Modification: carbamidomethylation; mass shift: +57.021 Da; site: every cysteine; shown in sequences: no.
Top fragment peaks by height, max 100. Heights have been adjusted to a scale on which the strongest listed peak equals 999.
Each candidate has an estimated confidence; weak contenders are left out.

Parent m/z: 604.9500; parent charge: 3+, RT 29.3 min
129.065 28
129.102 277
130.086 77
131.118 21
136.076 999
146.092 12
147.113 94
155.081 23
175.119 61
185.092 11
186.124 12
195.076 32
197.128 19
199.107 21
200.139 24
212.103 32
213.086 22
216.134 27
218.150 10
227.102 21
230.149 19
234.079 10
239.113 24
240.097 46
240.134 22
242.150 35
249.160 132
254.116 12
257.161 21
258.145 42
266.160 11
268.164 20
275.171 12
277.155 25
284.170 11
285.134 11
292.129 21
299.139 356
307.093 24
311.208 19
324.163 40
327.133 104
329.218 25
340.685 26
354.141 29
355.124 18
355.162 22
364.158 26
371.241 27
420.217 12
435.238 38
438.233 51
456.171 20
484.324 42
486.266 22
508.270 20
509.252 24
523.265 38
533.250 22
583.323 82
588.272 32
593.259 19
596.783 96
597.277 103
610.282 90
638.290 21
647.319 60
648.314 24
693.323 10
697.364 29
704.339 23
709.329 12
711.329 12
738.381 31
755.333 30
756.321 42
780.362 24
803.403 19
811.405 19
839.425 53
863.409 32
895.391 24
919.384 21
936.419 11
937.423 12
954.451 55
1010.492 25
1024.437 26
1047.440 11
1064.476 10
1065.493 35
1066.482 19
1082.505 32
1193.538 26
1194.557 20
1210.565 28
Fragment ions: 147.113 y1, 275.171 y2, 438.233 y3, 610.282 y5, 738.381 y6, 839.425 y7, 420.217 y7++, 954.451 y8, 1082.505 y9, 1210.565 y10, 327.133 b2, 129.102 y1-H2O, 130.086 y1-NH3, 257.161 y2-H2O, 258.145 y2-NH3, 593.259 y5-NH3, 937.423 y8-NH3, 1065.493 y9-NH3, 533.250 y9-NH3++, 1193.538 y10-NH3, 596.783 y10-H2O++, 597.277 y10-NH3++, 299.139 a2, 186.124 int(KG), 230.149 int(TK), 242.150 int(IQ), 249.160 int(YI-CO), 277.155 int(YI), 292.129 int(YQ), 136.076 immonium Y
Best hit: YYYIQQDTKGDYQK
Confidence: good
Lower-ranked matches: none close
PTMs: none | Formula: C83H117N19O27 | Precursor error: -4.7 ppm | Intensity explained: 64% | Cleavages seen: 10 of 13

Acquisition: The sample material stems from Homo sapiens. Conditions of this sample: material: lung tissue; clinical group: adjacent non-tumor lung; method: label-free LC-MS/MS, Q Exactive, basic reversed-phase fractionation; fraction: bRPLC fraction 08. Precursor fragmentation: HCD.